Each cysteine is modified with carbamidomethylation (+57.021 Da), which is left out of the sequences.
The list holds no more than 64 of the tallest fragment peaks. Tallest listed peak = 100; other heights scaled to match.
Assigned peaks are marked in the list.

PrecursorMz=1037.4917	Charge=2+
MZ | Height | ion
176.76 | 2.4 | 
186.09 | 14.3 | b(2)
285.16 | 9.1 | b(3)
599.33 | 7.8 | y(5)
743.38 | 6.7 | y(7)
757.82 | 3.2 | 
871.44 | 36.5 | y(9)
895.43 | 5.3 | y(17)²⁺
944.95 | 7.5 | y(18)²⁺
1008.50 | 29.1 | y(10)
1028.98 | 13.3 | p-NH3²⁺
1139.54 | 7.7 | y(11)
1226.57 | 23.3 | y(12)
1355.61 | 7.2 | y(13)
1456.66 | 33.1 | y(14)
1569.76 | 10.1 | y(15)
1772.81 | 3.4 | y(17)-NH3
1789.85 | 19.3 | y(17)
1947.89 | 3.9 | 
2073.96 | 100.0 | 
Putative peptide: NAVGYLTESMHGAGSPQAQR
Estimated probability: 99%
Modified residues: none | Theoretical neutral mass: 2072.9698 Da | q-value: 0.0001 | Taxon: Nitrososphaera viennensis | Observed mass: 2072.969 Da

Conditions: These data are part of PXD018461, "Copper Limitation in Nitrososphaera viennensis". organism=Nitrososphaera viennensis EN76. Recorded for this sample: strain: EN76; material: cells; treatment: copper limitation (TETA chelator); time: 13 days; extract: TRIzol protein extract. The protease used was trypsin. These spectra were measured on Q Exactive Plus. Charge deconvolution was applied to those fragments whose charge was readable.